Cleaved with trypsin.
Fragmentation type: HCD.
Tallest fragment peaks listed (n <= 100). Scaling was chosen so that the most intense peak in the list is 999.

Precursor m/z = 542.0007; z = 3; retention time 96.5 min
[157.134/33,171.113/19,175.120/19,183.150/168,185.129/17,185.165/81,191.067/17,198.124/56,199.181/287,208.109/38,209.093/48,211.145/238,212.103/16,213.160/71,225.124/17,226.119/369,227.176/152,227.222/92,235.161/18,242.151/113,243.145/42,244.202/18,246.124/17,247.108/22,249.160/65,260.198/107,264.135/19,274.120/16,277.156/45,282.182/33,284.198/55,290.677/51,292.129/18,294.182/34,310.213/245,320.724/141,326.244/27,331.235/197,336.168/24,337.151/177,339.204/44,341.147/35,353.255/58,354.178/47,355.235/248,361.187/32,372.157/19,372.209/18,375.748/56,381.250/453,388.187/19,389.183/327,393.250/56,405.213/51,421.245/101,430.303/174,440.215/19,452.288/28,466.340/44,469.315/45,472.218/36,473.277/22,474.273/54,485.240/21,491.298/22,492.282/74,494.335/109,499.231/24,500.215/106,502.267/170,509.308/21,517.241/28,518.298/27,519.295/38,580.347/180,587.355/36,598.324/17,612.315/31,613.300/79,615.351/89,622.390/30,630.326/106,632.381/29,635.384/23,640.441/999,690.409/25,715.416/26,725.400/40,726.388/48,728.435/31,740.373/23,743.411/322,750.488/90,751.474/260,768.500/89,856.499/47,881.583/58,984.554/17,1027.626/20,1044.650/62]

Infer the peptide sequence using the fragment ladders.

The 3+ precursor at m/z 542.0007 corresponds to a neutral mass of 1622.980 Da.

With water plus a proton (19.018) as the starting point, the y ladder from the C-terminus reads:
y2 260.198: +241.180 = a gap that could be K + L/I
y3 331.235: +71.037 = A
y4 430.303: +99.068 = V
y6 640.441: +210.138 = a gap that could be L/I + P
y7 768.500: +128.059 = Q
y8 881.583: +113.083 = L/I
y9 1044.650: +163.067 = Y
Remainder from the last y ion to MH+: 579.34 = a gap that this step does not resolve

b ladder as read from the N-terminus, with a proton (1.007) as the base:
b2 227.176: +226.169 = a gap consistent with L/I + L/I
b3 355.235: +128.059 = Q
b4 452.288: +97.053 = P
b5 580.347: +128.059 = Q
b6 743.411: +163.064 = Y
b7 856.499: +113.088 = L/I
b8 984.554: +128.055 = Q

Putting the steps together: [226.169 Da]QPQYLQ[210.138 Da]VA[241.180 Da]. This is not a full sequence. I and L are not distinguished.

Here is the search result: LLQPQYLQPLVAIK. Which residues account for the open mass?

Gap 226.169 -> LL (226.168)
Gap 210.138 -> PL (210.137)
Gap 241.180 -> IK (241.179)
Calculated mass 1622.976 Da; observed 1622.980 Da.

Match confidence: firm
Fragment ions:
| m/z | ion |
|---|---|
| 260.198 | y2 +IK |
| 331.235 | y3 +A |
| 430.303 | y4 +V |
| 640.441 | y6 +PL |
| 320.724 | y6(2+) |
| 768.500 | y7 +Q |
| 881.583 | y8 +L |
| 1044.650 | y9 +Y |
| 635.384 | y11(2+) +PQ |
| 227.176 | b2 +LL |
| 355.235 | b3 +Q |
| 452.288 | b4 +P |
| 580.347 | b5 +Q |
| 743.411 | b6 +Y |
| 856.499 | b7 +L |
| 984.554 | b8 +Q |
| 751.474 | y7-NH3 |
| 1027.626 | y9-NH3 |
| 725.400 | b6-H2O |
| 726.388 | b6-NH3 |
| 199.181 | a2 |
| 715.416 | a6 |
| 157.134 | int(AI-CO) |
| 171.113 | int(VA) |
| 183.150 | int(PL-CO) |
| 185.129 | int(AI) |
| 185.165 | int(LV-CO) |
| 198.124 | int(QP-CO) |
| 211.145 | int(PL) |
| 213.160 | int(LV) |
| 226.119 | int(QP) |
| 242.151 | int(LQ) |
| 249.160 | int(YL-CO) |
| 264.135 | int(QY-CO) |
| 277.156 | int(YL) |
| 284.198 | int(LVA) |
| 292.129 | int(QY) |
| 310.213 | int(PLV) |
| 339.204 | int(LQP) |
| 354.178 | int(QPQ) |
| 381.250 | int(PLVA) |
| 389.183 | int(PQY) |
| 405.213 | int(QYL) |
| 494.335 | int(PLVAI) |
| 502.267 | int(PQYL) |
| 517.241 | int(QPQY) |
| 630.326 | int(PQYLQ) |